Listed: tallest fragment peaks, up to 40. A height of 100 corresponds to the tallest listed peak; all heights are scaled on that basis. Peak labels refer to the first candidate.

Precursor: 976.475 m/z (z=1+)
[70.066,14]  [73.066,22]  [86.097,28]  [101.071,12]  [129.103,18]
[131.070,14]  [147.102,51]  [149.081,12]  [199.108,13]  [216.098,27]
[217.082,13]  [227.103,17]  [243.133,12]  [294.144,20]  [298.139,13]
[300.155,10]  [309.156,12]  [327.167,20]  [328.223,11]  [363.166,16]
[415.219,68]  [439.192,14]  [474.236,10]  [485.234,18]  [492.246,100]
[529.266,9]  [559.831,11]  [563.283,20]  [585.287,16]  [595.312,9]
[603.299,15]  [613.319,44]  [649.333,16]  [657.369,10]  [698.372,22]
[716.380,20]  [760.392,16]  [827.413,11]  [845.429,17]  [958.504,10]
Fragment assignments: {"294.144": "y(2) +QF", "492.246": "y(4) +PT", "563.283": "y(5) +A", "300.155": "b(3) +GEL", "485.234": "b(5) +NA", "474.236": "y(4)-H2O", "309.156": "int PTQ-H2O", "327.167": "int PTQ", "70.066": "imm(P)", "86.097": "imm(L/I)", "101.071": "imm(Q)"}
Possible sequences:
#1 GELNAPTQF [near certain, 99%]
Formula: C43H65N11O15; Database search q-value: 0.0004; Organism: Homo sapiens

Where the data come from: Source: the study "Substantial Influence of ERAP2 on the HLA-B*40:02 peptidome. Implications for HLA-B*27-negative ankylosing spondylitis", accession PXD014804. Derived from Homo sapiens. Prep note: protease digestion skipped. MS/MS on Q Exactive, fragmentation by HCD.